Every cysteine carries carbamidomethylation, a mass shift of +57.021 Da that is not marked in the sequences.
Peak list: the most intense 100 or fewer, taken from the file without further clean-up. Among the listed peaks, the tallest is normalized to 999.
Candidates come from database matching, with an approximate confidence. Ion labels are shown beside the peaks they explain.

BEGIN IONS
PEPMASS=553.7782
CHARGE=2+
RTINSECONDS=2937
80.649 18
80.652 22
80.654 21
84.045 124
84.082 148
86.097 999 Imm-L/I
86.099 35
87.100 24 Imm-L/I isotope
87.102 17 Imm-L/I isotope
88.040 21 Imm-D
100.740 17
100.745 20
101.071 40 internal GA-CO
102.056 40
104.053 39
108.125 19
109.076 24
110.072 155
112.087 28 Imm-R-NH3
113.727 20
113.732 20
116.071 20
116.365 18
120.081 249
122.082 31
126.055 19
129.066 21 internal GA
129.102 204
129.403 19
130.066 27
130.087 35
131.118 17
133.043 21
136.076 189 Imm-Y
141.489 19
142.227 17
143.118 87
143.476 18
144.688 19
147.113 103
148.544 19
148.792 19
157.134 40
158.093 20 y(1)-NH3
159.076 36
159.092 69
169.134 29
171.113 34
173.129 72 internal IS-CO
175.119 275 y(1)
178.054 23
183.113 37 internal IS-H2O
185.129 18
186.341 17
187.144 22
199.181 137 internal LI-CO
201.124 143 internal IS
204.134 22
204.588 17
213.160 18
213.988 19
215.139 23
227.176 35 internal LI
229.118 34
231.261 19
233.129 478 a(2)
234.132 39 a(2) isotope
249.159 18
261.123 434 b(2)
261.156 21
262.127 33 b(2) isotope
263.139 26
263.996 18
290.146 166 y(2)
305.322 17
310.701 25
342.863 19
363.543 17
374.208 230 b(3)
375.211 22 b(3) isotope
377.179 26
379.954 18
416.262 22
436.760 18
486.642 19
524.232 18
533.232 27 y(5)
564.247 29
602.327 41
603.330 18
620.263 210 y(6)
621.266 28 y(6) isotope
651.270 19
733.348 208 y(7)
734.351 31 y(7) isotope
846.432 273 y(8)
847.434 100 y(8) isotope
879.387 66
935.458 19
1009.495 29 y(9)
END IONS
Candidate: PYLISGADDR (0.99)
PTMs: none; Monoisotopic mass: 1105.5404 Da; Explained intensity: 63%; Bonds covered: 7 of 9; Residues the ladder does not order: G6-D8

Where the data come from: Cleavage enzyme: trypsin. Acquisition instrument: Q Exactive.